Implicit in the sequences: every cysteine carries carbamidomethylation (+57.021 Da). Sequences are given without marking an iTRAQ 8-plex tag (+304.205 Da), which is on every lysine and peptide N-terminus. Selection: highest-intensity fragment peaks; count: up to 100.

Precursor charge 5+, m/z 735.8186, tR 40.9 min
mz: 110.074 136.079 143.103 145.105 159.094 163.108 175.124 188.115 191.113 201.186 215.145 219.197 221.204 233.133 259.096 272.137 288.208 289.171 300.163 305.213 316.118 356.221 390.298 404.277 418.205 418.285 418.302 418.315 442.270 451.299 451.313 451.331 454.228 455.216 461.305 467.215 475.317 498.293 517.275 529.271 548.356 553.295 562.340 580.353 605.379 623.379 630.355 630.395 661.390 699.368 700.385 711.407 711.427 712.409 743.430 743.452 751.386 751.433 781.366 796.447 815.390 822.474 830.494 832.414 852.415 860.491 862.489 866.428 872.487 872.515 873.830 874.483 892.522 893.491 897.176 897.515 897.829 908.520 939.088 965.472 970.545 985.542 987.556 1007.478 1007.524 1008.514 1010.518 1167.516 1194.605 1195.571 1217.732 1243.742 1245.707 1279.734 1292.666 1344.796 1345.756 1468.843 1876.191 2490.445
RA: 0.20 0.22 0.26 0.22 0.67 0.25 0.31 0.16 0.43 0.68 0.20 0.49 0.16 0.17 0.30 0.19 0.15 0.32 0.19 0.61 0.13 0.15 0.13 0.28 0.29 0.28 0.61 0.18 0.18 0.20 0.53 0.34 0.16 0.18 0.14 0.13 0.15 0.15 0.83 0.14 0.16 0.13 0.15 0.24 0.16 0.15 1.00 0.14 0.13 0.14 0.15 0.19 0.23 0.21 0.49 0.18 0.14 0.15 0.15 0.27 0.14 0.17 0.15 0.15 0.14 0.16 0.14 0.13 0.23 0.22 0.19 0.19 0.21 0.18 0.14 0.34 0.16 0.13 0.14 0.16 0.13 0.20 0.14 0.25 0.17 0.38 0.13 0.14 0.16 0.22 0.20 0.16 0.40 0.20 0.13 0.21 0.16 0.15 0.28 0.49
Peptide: KEELHVVKPTTTVDEALEILVENR (fairly high, 95%)
PTMs: only the fixed ones
Chemical formula: C142[13C]21H276N41[15N]3O50
Theoretical neutral mass: 3674.1023 Da
Precursor error: -12.4 ppm
Explained intensity: 25%
Cleavages seen: 12 of 23
Precursor neutral mass: 3674.057 Da
Fragment assignments: 630.355 y5; 517.275 y4; 305.213 whole tag; 743.430 y6; 2490.445 b14; 897.515 b16 3+; 418.205 y3; 1876.191 b8; 872.487 y7; 1344.796 b6; 110.074 imm H; 272.137 y2-NH3; 873.830 b15 3+; 1345.756 b16 2+; 700.385 y12 2+; 623.379 b5 2+

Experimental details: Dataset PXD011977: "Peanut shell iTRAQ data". Derived from Arachis hypogaea. Sample details: run type: fraction series; material: shell; extract: high-pH reversed-phase peptide fraction; itraq channels: mixed treatment conditions. The peptides come from proteins digested with trypsin. Measurements were performed with TripleTOF 5600 as the instrument.